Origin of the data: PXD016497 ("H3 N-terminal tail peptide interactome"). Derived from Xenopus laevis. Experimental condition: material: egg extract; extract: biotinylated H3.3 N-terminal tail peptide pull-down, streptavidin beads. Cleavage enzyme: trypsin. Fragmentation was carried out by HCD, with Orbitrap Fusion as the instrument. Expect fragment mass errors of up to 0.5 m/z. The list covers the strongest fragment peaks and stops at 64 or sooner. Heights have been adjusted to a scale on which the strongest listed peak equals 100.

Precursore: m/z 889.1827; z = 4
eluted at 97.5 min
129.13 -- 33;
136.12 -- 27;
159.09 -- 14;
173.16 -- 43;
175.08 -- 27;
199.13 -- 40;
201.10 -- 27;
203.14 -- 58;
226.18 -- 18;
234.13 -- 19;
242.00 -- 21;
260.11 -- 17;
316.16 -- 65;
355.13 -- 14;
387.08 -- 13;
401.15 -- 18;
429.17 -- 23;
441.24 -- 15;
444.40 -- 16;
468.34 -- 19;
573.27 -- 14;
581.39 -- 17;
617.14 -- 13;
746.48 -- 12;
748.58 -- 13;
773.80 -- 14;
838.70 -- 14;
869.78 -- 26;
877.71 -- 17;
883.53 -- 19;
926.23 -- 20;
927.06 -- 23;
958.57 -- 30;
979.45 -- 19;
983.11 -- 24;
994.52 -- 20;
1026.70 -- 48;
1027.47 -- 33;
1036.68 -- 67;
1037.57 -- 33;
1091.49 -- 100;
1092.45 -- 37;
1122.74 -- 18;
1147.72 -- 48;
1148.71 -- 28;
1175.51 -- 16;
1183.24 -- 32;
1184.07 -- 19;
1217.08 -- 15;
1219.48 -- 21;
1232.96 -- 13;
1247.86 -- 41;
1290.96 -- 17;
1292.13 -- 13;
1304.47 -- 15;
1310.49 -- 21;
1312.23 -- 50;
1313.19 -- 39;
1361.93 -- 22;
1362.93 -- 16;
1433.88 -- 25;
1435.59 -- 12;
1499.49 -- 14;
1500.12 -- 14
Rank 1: MALIQMGSVEEAIESLIELHNHDMGENHHLR
How sure: very strong, 99%
Runners-up: none
Mods: none
Monoisotopic mass: 3552.6912 Da
Matched intensity: 35%
Cleavages seen: 14 of 30
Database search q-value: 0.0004
Observed mass: 3552.702 Da
Order taken from the database: M1-A2, G7-S8, L16-L30
Assigned peaks: 1091.49 = y18(2+) | 316.16 = b3 | 203.14 = b2 | 1312.23 = y22(2+) | 1147.72 = y19(2+) | 1026.70 = y17(2+) | 1247.86 = y21(2+) | 1183.24 = y20(2+) | 175.08 = y1 | 1433.88 = y25(2+) | 983.11 = y16(2+) | 429.17 = b4 | 1361.93 = y23(2+) | 1499.49 = y26(2+)